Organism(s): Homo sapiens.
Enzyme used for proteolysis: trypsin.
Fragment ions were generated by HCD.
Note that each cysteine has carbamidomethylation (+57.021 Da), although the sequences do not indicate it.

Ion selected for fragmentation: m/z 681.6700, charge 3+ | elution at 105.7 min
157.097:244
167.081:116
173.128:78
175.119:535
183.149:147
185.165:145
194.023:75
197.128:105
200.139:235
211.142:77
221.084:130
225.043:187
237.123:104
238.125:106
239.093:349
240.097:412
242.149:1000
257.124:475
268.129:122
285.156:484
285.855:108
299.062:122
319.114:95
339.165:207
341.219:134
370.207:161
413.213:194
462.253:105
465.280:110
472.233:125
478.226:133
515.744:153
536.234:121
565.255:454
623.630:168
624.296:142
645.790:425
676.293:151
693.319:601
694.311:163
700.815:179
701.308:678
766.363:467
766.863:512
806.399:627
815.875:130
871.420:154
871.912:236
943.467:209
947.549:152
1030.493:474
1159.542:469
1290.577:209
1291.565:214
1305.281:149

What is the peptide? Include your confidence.
(+43.01)-LQQVLQMESHIQSTSDR
Match probability: 99%

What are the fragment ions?
157.097 b1+, 175.119 y1+, 242.149 LQ internal, 257.124 QQ internal, 268.129 b2-NH3+, 285.156 b2+, 341.219 QVL internal, 413.213 b3+, 472.233 y8++, 478.226 y4+, 515.744 y9++, 565.255 y5+, 645.790 y11++, 676.293 y6-NH3+, 693.319 y6+, 700.815 y12-H2O++, 701.308 y12-NH3++, 766.363 y13++, 766.863 y13++ iso1, 806.399 y7+, 871.420 y15-NH3++, 943.467 y8+, 1030.493 y9+, 1159.542 y10+, 1290.577 y11+

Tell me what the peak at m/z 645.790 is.
The peak at m/z 645.790 comes from y11++, that is, the last 11 residues (MESHIQSTSDR), charge 2+.

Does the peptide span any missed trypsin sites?
No, none.

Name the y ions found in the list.
y1, y4, y5, y6, y7, y8, y9, y10, y11 and y13.